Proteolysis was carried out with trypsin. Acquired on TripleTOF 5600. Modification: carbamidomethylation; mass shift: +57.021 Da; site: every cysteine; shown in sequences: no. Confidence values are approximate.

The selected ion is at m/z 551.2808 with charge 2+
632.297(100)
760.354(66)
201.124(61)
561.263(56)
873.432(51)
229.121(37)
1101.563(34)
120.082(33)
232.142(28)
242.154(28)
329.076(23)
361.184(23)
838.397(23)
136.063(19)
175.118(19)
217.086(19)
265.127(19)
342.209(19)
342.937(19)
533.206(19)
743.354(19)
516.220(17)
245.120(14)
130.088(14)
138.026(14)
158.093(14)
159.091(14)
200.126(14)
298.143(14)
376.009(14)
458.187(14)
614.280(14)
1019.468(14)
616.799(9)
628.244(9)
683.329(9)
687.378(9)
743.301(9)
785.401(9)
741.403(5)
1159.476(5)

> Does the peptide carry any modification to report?
Modifications to report: none.

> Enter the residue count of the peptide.
A total of 10 residues.

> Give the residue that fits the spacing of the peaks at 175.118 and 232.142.
Between the peaks lies a gap of 57.024, matching glycine (G), for which the residue mass is 57.021.

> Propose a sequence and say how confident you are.
* DILQAAEEGR, probability 0.99

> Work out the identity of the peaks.
158.093 is y1-NH3, 175.118 is y1, 201.124 is a2, 229.121 is b2, 232.142 is y2, 361.184 is y3, 561.263 is y5, 614.280 is y6-H2O, 632.297 is y6, 760.354 is y7, 873.432 is y8